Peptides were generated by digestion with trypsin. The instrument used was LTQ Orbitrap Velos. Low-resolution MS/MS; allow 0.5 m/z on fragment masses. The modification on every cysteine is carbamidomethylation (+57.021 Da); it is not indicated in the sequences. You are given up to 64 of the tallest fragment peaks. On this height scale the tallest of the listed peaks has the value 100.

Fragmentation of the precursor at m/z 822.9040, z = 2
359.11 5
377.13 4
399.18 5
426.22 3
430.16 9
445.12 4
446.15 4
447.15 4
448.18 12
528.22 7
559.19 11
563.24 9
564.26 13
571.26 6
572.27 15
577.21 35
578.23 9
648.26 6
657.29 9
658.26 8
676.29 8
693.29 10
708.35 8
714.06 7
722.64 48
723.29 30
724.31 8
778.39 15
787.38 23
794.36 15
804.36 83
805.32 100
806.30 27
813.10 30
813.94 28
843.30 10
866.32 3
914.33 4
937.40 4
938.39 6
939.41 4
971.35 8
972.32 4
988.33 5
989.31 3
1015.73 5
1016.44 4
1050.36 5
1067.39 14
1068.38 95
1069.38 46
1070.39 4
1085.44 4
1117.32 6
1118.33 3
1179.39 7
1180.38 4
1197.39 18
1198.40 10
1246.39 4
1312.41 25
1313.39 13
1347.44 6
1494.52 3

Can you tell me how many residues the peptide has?
It contains 14 residues.

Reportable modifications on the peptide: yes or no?
Yes. To report: a SILAC label on K3 and a SILAC label on K14.

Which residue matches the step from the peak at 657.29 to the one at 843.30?
The observed gap, 186.01, agrees with the residue mass of tryptophan (W), 186.08.

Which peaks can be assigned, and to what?
399.18 y_3 +TFK(+4.03), 528.22 y_4 +E, 657.29 y_5 +E, 843.30 y_6 +W, 914.33 y_7 +A, 1068.38 y_9 +PG, 1197.39 y_10 +E, 1312.41 y_11 +D, 722.64 y_12^2 +K(+4.03), 787.38 y_13^2 +E, 448.18 b_4, 577.21 b_5 +E, 988.33 b_9, 1117.32 b_10 +E, 1246.39 b_11 +E, 1347.44 b_12 +T, 1494.52 b_13 +F, 1050.36 y_9-H2O, 1179.39 y_10-H2O, 778.39 y_13-H2O^2, 430.16 b_4-H2O, 559.19 b_5-H2O, 578.23 b_5+i, 989.31 b_9+i, 1069.38 y_9+i, 1118.33 b_10+i, 1198.40 y_10+i, 1313.39 y_11+i

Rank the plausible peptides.
AEK(+4.03)DEPGAWEETFK(+4.03) (0.99)

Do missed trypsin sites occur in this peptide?
No site was missed.